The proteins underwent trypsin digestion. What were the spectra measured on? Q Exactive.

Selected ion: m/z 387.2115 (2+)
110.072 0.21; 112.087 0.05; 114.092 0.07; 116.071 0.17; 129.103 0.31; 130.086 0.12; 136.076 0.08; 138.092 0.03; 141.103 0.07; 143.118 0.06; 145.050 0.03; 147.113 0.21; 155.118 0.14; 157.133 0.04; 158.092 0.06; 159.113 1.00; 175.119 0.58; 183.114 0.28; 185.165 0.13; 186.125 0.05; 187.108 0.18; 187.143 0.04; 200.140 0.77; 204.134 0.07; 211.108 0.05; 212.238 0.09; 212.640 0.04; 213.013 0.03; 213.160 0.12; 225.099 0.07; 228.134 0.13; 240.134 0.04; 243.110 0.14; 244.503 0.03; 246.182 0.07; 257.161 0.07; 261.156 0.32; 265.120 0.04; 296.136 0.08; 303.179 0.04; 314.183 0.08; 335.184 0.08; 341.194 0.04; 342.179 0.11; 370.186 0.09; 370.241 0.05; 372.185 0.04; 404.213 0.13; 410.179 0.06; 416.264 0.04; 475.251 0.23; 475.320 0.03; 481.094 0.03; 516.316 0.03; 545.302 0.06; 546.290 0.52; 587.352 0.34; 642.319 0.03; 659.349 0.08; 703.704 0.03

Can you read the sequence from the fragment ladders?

Precursor m/z 387.2115 at 2+ works out to 772.408 Da neutral mass.

The y-ion series, read from the C-terminus, with a start of 19.018 (water plus a proton):
y1 147.113: +128.095 = K
y2 204.134: +57.021 = G
y3 261.156: +57.022 = G
y4 404.213: +143.057 = E(+14.02)
y5 475.251: +71.038 = A
y6 546.290: +71.039 = A
End of the y ladder to MH+: 227.13 = perhaps A + R, or L/I + N, or Q + V (order unknown)

Combined: <gap 227.13>AAE(+14.02)GGK. These steps give only the mass of each gap.

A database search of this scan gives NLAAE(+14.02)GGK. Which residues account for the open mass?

227.13 = NL (calculated 227.127)
The whole peptide comes to 772.408 Da, against 772.408 measured.

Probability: 90%
Peak labels: {"129.103": "y1-H2O", "130.086": "y1-NH3", "147.113": "y1", "186.125": "y2-H2O", "187.108": "y2-NH3", "200.140": "a2", "204.134": "y2", "211.108": "b2-NH3", "228.134": "b2", "261.156": "y3", "404.213": "y4", "475.251": "y5", "546.290": "y6"}